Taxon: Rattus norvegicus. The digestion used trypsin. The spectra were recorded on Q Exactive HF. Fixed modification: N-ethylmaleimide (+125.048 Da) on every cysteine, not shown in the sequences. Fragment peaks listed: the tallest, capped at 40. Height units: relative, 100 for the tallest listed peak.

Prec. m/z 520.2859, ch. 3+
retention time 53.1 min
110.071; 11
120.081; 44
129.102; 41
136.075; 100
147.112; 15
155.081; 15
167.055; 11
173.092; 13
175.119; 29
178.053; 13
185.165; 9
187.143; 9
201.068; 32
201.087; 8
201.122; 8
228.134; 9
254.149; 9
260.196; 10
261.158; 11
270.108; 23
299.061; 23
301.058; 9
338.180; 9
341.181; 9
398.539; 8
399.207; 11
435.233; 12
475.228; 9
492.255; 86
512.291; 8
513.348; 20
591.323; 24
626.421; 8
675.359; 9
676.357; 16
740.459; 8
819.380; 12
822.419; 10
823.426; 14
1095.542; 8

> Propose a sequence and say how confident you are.
  KATLVLNCVGPYR (prob. 0.99)

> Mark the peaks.
y1 175.119
y2 338.180
y3 435.233
y4 492.255
y5 591.323
y6 819.380
b6 626.421
b7 740.459
y4-NH3 475.228
int GP 155.081
int AT 173.092
int LN 228.134
int VGP 254.149
Imm-Y 136.075

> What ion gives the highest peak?
The ion Imm-Y accounts for m/z 136.075: the immonium ion of tyrosine.

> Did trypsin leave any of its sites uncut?
Missed cleavage count: 1; located after K1.

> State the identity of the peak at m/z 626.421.
mz=626.421; ion=b6; description=the first 6 residues (KATLVL), charge 1+

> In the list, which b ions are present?
b6 and b7.